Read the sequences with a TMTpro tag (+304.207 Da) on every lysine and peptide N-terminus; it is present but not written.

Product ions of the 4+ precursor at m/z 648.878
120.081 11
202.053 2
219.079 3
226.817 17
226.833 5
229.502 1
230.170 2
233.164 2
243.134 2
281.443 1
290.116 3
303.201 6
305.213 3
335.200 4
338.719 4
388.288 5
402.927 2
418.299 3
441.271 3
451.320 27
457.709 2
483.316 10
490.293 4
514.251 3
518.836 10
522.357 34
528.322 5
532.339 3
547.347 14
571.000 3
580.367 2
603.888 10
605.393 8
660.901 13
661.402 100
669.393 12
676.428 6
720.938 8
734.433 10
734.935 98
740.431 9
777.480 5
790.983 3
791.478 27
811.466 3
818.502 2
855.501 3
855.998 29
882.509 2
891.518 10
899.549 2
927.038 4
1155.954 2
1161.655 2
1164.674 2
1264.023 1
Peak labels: 451.320 [y1 +K] | 522.357 [y2 +A] | 669.393 [y3 +M[Oxidation]] | 335.200 [y3²⁺] | 740.431 [y4 +A] | 811.466 [y5 +A] | 882.509 [y6 +A] | 418.299 [b1 +L] | 483.316 [b3²⁺ +KD] | 518.836 [b4²⁺ +A] | 547.347 [b5²⁺ +G] | 603.888 [b6²⁺ +L] | 661.402 [b7²⁺ +D] | 734.935 [b8²⁺ +F] | 791.478 [b9²⁺ +I] | 855.998 [b10²⁺ +E] | 891.518 [b11²⁺ +A] | 927.038 [b12²⁺ +A] | 605.393 [y3-CH4SO] | 303.201 [y3-CH4SO²⁺] | 676.428 [y4-CH4SO] | 818.502 [y6-CH4SO] | 219.079 [internal AM[Oxidation]] | 243.134 [internal IE] | 290.116 [internal AAM[Oxidation]] | 120.081 [imm(F)] | 305.213 [tag ion]
Peptide matches:
  LKDAGLDFIEAAAM[Oxidation]AK, firm
Modified residues: oxidation on M14
Intensity explained: 79%
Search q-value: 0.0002
Protein match: Short/branched chain specific acyl-CoA dehydrogenase, mitochondrial (Bd1973, Q6MLN4)
Location: 313-328
Organism: Bdellovibrio bacteriovorus
Measured neutral mass: 2591.483 Da

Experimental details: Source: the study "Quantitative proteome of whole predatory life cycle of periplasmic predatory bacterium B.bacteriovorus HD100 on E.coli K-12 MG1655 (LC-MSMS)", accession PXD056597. In terms of species, the sample is from Bdellovibrio bacteriovorus HD100. Conditions of this sample: strain: HD100 and K-12 MG1655; material: cell pellet; genotype: wild type; medium: Ca/HEPES buffer. The sample was digested using trypsin. The spectra were recorded on Orbitrap Fusion Lumos.